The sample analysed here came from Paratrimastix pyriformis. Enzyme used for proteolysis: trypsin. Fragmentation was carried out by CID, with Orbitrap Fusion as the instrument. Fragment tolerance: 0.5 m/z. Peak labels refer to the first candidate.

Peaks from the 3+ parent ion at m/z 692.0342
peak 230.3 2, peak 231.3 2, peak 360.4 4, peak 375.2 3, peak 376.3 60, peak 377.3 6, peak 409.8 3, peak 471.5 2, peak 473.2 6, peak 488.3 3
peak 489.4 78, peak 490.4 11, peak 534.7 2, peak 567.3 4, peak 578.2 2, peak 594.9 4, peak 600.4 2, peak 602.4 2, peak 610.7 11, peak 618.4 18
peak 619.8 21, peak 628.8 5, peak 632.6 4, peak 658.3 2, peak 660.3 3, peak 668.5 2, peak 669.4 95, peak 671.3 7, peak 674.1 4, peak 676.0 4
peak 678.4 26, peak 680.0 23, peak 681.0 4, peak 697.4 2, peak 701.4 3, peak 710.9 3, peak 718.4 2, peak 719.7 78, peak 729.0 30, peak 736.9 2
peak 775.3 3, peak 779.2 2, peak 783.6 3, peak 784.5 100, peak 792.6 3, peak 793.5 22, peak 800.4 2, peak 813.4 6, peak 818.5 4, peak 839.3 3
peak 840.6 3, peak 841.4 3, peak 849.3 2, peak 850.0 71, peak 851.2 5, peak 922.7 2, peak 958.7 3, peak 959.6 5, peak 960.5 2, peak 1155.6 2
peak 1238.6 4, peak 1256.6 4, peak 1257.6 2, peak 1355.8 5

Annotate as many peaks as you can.
- y1+, 376.3
- y2+, 489.4
- y3+, 618.4
- y4++, 360.4
- y5+, 818.5
- y5++, 409.8
- b4+, 839.3
- b7+, 1155.6
- b8+, 1256.6
- b8++, 628.8
- b9+, 1355.8
- b9++, 678.4
- b10++, 729.0
- b11++, 793.5
- b12++, 850.0
- y2-H2O+, 471.5
- y3-H2O+, 600.4
- y4-H2O+, 701.4
- b8-H2O+, 1238.6
- b8-H2O++, 619.8
- b9-H2O++, 669.4
- b11-H2O++, 784.5
- y4+ or b10-H2O++, 719.7
- y1+ iso1, 377.3
- y2+ iso1, 490.4
- b8+ iso1, 1257.6

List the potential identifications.
(+229.16)-WFEFNDSTVTEIK(+229.16)
Match confidence: 0.98
Other possibilities: nothing close